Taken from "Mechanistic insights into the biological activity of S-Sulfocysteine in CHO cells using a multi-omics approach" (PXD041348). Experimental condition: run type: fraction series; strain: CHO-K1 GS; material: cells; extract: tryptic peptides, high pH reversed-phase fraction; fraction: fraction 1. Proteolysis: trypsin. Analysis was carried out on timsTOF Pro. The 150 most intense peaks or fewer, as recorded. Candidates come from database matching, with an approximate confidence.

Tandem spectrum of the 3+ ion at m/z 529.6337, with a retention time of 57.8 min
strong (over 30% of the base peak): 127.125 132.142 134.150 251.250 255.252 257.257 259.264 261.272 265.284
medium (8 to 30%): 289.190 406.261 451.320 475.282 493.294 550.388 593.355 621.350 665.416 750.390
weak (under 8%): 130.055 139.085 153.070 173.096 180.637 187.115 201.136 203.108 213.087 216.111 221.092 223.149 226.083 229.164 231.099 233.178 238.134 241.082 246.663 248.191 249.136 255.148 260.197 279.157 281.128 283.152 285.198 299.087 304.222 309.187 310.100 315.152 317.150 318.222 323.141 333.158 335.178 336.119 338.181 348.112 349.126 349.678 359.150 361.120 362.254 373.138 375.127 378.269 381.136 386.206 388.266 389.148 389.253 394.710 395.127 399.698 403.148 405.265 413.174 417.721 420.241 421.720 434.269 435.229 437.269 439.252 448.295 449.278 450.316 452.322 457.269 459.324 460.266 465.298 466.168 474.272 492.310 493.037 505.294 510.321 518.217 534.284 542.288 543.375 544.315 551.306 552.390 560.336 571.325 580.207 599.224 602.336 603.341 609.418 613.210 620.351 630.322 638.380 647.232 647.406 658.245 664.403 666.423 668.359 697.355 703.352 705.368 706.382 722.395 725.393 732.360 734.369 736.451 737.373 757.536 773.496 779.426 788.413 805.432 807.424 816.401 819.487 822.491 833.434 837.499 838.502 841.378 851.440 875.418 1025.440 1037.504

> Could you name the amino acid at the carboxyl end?
Lysine (K)

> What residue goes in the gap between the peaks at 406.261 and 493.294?
Delta = 87.033; match: serine (S) (residue mass 87.032).

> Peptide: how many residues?
Peptide length = 9 residues.

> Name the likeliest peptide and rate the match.
(+304.21)-TSQETADVK(+304.21), near certain

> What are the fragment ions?
127.125,tag reporter
132.142,tag reporter
134.150,tag reporter
378.269,a1
406.261,b1
451.320,y1
452.322,y1 M+1
465.298,a2
475.282,b2-H2O
493.294,b2
550.388,y2
593.355,a3
603.341,b3-H2O
621.350,b3
647.406,y3-H2O
665.416,y3
666.423,y3 M+1
722.395,a4
736.451,y4
750.390,b4
819.487,y5-H2O
833.434,b5-H2O
837.499,y5
838.502,y5 M+1
851.440,b5
1037.504,b7

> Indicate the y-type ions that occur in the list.
y1, y2, y3, y4 and y5.